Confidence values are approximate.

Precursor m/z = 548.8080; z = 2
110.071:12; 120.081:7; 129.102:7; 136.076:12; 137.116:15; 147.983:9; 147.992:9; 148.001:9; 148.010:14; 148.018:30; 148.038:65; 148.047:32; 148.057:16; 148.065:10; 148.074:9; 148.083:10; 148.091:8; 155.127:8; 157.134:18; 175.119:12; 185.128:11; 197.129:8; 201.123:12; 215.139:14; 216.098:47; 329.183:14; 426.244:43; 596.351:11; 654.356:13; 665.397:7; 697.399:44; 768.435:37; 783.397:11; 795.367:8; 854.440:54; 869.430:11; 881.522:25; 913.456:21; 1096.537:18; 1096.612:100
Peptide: TNLATGIPSSK(+8.01)
Confidence: 0.99
Alternatives: none found
Mods: a heavy SILAC label on K11
Calculated mass: 1095.6015 Da
Precursor error: -0.1 ppm
Share of listed intensity explained: 37%
Cleavages seen: 6 of 10
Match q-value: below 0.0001
Protein's organism: Homo sapiens
Observed mass: 1095.601 Da
Order not fixed by the main ion series: T1-N2, G6-I7, P8-S10
Interpreted peaks:
mz,ion
137.116,y1-H2O
155.127,y1
216.098,b2
329.183,b3
426.244,y4
596.351,y6
697.399,y7
881.522,y9
1096.612,prec

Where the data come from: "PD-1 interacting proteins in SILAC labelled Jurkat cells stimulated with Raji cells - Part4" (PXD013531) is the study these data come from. The sample was taken from Homo sapiens. Sample conditions: strain: Jurkat T cells with heavy-labelled Raji B cells; material: PD-1-OST affinity-purified complexes from cell lysate; extract: Strep-Tactin affinity purification. The enzyme used for digestion was trypsin. The mass spectrometer was Orbitrap Fusion Lumos. Charge deconvolution was applied to those fragments whose charge was readable.